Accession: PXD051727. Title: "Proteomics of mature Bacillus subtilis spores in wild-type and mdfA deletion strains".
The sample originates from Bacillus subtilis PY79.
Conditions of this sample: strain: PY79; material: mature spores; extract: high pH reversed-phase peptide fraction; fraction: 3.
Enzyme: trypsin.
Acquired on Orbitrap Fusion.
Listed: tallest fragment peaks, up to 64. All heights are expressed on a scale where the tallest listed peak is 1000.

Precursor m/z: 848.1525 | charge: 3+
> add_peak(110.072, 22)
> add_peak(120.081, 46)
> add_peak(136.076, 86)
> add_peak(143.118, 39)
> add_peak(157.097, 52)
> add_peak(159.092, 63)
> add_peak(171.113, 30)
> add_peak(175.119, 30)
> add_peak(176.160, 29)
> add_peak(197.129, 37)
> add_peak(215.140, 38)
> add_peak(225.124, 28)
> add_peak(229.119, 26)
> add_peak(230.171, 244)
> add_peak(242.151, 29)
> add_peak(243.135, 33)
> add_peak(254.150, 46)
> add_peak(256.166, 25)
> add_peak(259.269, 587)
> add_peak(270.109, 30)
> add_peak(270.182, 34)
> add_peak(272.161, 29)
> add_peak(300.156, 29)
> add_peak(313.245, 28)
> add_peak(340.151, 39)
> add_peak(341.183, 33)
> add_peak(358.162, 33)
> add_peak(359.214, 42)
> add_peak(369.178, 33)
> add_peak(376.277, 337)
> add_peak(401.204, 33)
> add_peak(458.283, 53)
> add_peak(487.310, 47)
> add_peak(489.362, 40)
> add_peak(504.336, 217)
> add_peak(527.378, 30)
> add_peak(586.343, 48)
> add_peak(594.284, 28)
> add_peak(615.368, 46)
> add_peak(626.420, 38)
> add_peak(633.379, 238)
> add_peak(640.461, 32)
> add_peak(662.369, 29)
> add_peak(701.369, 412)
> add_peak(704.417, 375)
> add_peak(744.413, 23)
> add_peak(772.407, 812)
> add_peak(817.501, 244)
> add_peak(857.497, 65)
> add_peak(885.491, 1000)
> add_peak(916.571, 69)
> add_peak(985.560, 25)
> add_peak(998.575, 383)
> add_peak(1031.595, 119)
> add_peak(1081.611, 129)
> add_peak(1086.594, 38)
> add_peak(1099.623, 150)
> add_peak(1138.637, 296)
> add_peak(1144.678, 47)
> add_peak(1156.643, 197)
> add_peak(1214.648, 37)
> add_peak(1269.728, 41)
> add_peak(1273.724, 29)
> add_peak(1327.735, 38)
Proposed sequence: (+229.16)-EVQN(+0.98)AILTGIELDVLAEQK(+229.16) (high)
Calculated mass: 2541.4307 Da
Mass error: +1.9 ppm
Matched intensity: 81%
Bond coverage: 18 of 18
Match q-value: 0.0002
From protein: Uncharacterized protein YutG (yutG, O32124)
Residues: 60-78
Organism: Bacillus subtilis
Order taken from the database: none
Annotation:
y1 376.277
y2 504.336
y3 633.379
y4 704.417
y5 817.501
y6 916.571
y7 1031.595
y8 1144.678
y9 1273.724
b1 359.214
b2 458.283
b3 586.343
b4 701.369
b5 772.407
b6 885.491
b7 998.575
b8 1099.623
b9 1156.643
b10 1269.728
y2-NH3 487.310
y3-H2O 615.368
b8-H2O 1081.611
b9-H2O 1138.637
a5 744.413
a6 857.497
GI-CO internal 143.118
GI internal 171.113
LT-H2O internal 197.129
LT internal 215.140
IE-H2O internal 225.124
LD internal 229.119
IE internal 243.135
LTG-H2O internal 254.150
LTG internal 272.161
N(+0.98)AI internal 300.156
ELD-H2O internal 340.151
ELD internal 358.162
TGIE internal 401.204
cleaved tag 230.171